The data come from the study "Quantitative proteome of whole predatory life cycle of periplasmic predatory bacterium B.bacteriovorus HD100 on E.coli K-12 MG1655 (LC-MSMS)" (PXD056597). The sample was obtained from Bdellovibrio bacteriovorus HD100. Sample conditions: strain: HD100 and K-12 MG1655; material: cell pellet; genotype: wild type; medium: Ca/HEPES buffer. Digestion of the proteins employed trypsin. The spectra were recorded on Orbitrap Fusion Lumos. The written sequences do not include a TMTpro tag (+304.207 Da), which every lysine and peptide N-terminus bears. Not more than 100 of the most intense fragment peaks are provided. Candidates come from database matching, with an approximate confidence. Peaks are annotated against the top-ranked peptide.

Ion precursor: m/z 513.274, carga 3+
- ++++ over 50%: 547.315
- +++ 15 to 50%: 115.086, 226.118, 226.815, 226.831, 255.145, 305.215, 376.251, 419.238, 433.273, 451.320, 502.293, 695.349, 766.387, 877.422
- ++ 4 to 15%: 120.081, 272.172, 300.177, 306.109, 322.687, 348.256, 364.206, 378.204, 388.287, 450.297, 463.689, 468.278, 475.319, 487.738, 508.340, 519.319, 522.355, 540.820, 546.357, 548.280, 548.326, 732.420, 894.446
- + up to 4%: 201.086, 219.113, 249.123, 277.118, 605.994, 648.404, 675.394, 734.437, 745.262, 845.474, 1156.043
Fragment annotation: 272.17 y2 | 419.24 y3 | 548.28 y4 | 695.35 y5 | 766.39 y6 | 894.45 y7 | 376.25 b1 | 433.27 b2 | 547.32 b3 | 255.15 y2-17 | 877.42 y7-17 | 487.74 y8-17^2+ | 348.26 a1 | 519.32 a3 | 219.11 int. AF | 226.12 int. PQ | 249.12 int. FE-28 | 277.12 int. FE | 120.08 imm F | 305.22 whole tag
Match: AGNPQAFEFPR [0.99]
Calculated mass: 1536.8010 Da; Intensity explained: 60%; Organism: Bdellovibrio bacteriovorus